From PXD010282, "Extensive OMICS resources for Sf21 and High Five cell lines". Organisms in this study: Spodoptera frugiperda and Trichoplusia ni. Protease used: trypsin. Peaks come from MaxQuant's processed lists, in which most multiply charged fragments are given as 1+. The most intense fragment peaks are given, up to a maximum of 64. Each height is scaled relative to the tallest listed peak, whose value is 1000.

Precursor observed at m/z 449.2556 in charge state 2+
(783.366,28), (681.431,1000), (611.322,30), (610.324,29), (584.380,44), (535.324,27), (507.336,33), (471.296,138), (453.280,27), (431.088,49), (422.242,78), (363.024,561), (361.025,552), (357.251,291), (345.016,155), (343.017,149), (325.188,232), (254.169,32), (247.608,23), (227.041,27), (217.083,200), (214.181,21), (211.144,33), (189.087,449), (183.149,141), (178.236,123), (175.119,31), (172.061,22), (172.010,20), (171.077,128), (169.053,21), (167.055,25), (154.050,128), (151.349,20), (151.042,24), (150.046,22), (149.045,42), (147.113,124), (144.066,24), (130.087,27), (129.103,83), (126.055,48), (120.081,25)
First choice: SEPLNPIK [confident, 99%]
Elemental formula: C40H68N10O13
Monoisotopic mass: 896.4967 Da
Explained intensity: 55%
Bonds covered: 5 of 7
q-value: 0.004
Observed mass: 896.497 Da
Specificity: one end was not made by the enzyme
Annotation:
- 681.431: y6+
- 189.087: a2+
- 357.251: y3+
- 325.188: PLN internal
- 217.083: b2+
- 183.149: PL-CO internal
- 471.296: y4+
- 147.113: y1+
- 129.103: y1-H2O+
- 422.242: PLNP internal
- 584.380: y5+
- 211.144: PL internal
- 535.324: PLNPI internal
- 453.280: y4-H2O+
- 130.087: y1-NH3+